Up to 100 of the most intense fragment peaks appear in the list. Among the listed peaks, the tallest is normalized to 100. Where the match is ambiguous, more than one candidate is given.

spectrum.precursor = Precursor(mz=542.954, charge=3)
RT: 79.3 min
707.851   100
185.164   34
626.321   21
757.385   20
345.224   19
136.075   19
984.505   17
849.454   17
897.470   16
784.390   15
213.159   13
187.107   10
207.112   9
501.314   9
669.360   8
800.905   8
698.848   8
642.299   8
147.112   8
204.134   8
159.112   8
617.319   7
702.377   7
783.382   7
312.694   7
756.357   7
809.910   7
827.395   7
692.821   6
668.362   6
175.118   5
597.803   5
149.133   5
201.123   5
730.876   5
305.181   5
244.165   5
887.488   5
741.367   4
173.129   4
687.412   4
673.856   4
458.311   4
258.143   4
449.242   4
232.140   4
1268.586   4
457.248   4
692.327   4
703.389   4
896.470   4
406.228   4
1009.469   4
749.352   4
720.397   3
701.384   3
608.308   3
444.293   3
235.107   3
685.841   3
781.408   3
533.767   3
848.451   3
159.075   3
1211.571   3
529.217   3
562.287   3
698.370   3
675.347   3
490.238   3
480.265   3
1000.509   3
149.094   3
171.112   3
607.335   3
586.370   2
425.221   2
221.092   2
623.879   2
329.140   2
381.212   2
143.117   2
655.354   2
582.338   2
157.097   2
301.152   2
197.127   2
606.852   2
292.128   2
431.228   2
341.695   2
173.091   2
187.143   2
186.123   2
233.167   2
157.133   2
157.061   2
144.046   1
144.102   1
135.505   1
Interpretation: IVYGAFDRVAETTGK
Match confidence: 99%
Elemental formula: C73H115N19O23
Calculated mass: 1625.8413 Da
Stretches of unproven order: F6-E11
Annotation: 136.075: Y immonium | 143.117: int. VA-CO | 147.112: y1 | 159.075: int. TG | 171.112: int. VA | 185.164: a2 | 186.123: y2-H2O | 187.107: y2-NH3 | 204.134: y2 | 213.159: b2 | 221.092: int. YG | 292.128: int. YGA | 305.181: y3 | 406.228: y4 | 490.238: int. AFDR | 562.287: y10++ | 597.803: y11++ | 617.319: y12-H2O++ | 626.321: y12++ | 698.848: y13-H2O++ | 707.851: y13++ | 757.385: y14++

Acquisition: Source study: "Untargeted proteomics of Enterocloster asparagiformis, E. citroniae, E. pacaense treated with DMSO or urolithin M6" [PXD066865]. Recorded for this sample: material: cell lysate; treatment: vehicle (DMSO); time: 4 h. Proteins were digested with trypsin. For these measurements the instrument was Orbitrap Fusion.